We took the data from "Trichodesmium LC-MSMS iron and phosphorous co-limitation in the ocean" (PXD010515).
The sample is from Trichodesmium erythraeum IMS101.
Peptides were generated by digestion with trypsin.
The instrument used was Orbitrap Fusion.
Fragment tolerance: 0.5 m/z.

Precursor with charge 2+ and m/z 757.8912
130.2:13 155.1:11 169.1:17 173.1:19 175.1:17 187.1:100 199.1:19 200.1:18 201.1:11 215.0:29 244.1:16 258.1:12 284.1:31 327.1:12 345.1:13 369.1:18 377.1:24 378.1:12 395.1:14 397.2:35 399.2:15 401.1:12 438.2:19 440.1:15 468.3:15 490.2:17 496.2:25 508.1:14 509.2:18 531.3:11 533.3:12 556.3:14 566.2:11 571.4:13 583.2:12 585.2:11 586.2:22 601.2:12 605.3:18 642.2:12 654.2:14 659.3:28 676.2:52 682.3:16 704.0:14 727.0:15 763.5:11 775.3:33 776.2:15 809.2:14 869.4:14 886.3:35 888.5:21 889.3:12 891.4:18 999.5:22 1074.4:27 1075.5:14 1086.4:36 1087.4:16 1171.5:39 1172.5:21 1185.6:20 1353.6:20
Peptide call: DVEPGELVWITEK
Posterior probability: 99%
Also possible: none in contention
Modifications: none; Theoretical neutral mass: 1513.7664 Da; Precursor error: +0.9 ppm; Backbone bonds with an ion: 9 of 12; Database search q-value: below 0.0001; Organism: Trichodesmium erythraeum; Measured neutral mass: 1513.768 Da
Fragment ions:
377.1,y3
490.2,y4
676.2,y5
775.3,y6
888.5,y7
509.2,y8(2+)
1074.4,y9
1171.5,y10
586.2,y10(2+)
215.0,b2
258.1,y2-H2O
659.3,y5-NH3
999.5,y8-H2O
187.1,a2
776.2,y6 M+1
889.3,y7 M+1
1075.5,y9 M+1
1172.5,y10 M+1